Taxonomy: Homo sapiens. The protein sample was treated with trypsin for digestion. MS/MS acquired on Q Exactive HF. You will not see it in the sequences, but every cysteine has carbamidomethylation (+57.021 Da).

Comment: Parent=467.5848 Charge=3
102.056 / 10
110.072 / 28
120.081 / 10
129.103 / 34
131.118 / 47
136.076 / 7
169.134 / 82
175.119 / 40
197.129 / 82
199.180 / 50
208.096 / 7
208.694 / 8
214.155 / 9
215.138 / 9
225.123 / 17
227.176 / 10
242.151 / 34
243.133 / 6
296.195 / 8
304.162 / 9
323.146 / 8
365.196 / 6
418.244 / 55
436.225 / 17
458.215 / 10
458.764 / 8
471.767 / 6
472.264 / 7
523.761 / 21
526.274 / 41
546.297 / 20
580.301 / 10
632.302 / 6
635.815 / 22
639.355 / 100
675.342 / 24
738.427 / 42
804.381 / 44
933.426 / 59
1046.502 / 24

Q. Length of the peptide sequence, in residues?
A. 11 amino acid residues.

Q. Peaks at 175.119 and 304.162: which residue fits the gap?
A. The match is glutamate (E): gap 129.043, residue mass 129.043.

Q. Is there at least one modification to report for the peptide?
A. No reportable modification.

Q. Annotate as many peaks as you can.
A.
175.12  y1
304.16  y2
546.30  y4
675.34  y5
804.38  y6
933.43  y7
1046.50  y8
523.76  y8++
580.30  y9++
242.15  b2
458.22  y7-H2O++
635.82  y10-NH3++
225.12  b2-NH3
214.16  a2
102.06  immonium E

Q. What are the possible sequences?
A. LQLLEEENKER, probability 0.99

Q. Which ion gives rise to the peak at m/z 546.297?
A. Identity of m/z 546.297: y4 - the last 4 residues (NKER), charge 1+.

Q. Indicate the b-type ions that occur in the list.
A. b2.